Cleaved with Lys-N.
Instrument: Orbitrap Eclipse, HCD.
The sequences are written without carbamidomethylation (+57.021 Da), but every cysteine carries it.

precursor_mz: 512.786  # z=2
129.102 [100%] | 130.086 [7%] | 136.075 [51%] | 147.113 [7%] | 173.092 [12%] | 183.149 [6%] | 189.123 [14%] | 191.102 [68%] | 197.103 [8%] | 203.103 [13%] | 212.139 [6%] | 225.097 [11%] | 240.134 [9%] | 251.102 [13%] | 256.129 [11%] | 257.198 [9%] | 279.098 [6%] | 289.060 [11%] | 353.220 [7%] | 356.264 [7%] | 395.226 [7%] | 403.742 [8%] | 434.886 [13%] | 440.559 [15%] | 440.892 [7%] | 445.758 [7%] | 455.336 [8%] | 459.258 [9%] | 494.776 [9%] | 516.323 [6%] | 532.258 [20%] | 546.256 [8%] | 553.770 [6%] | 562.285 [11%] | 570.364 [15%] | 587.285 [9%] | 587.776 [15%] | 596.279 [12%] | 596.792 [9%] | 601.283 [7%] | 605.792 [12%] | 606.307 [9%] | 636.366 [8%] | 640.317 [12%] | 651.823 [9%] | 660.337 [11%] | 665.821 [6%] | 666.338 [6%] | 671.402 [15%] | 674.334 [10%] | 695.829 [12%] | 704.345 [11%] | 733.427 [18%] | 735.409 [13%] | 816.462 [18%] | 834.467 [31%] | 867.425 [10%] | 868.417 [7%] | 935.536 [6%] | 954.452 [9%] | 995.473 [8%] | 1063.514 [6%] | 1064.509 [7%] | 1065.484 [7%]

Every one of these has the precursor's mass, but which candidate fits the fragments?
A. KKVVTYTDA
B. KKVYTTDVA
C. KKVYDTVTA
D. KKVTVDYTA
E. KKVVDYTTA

KKVVDYTTA, choice E.

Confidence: near certain, 99%
Fragment matches: immonium Y 136.075; y(2)-H2O+ 173.092; y(2)+ 191.102; b(2)+ 257.198; b(3)+ 356.264; b(4)+ 455.336; b(8)-H2O++ 459.258; b(5)+ 570.364; b(6)+ 733.427; b(7)-H2O+ 816.462; b(7)+ 834.467; b(8)+ 935.536